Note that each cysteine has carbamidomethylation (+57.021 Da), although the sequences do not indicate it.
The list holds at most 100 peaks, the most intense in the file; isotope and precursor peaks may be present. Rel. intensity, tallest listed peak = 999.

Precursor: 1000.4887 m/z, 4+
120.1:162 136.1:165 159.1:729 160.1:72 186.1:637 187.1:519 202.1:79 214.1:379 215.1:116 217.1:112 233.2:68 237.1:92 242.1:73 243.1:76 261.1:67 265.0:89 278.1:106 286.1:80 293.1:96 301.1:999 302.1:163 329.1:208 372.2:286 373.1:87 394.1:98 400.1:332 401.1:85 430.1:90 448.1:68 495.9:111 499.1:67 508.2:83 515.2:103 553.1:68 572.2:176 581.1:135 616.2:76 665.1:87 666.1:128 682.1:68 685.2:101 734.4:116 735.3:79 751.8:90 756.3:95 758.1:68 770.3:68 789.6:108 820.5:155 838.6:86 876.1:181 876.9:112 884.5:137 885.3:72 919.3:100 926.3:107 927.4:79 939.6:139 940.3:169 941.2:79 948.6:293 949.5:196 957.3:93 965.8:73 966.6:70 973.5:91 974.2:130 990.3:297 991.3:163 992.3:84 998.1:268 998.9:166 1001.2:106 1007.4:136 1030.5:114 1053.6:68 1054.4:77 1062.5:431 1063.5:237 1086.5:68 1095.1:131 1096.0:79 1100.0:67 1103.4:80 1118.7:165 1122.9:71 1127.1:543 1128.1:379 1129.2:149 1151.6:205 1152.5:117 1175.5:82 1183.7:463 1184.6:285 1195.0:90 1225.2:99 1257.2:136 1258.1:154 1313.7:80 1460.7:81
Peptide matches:
- SVNVDTSNYTYELFLEEVQQTAHVQLPHAIFM[+15.9949]MK, probability 90%
- SVNVDTSNYTYELFLEEVQQTAHVQLPHAIFMM[+15.9949]K, probability 5%
The fragments leave the site open.
Theoretical neutral mass: 3997.9230 Da
Intensity explained: 46%
Bonds covered: 22 of 33
From protein: Uncharacterized protein, isoform D (Dmel\CG31974, M9PDQ9)
Residues: 335-368
Species: Drosophila melanogaster
Observed mass: 3997.926 Da
Assigned peaks under the best match: 120.1 imm(F), 136.1 imm(Y), 159.1 a2, 261.1 y2-NH3, 278.1 y2, 301.1 b3, 372.2 a4, 400.1 b4, 401.1 b4 isotope, 495.9 y8 2+, 515.2 b5, 572.2 y4, 616.2 b6, 685.2 y5, 734.4 y12 2+, 756.3 y6, 770.3 y13 2+, 789.6 y20 3+, 820.5 y14 2+, 838.6 y21 3+, 884.5 y15 2+, 919.3 y23 3+, 948.6 y16 2+, 973.5 y24 3+ or y8-NH3, 990.3 y8, 991.3 y8 isotope, 998.1 y17 2+, 1007.4 y25 3+, 1062.5 y18 2+, 1086.5 y9-NH3, 1103.4 y9, 1127.1 y19 2+, 1183.7 y20 2+, 1257.2 y21 2+, 1313.7 y22 2+ or y11-NH3

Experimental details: Species listed for the study: Drosophila melanogaster and Homo sapiens. Protease used: trypsin. MS/MS acquired on Orbitrap Fusion. Fragment tolerance: 0.5 m/z.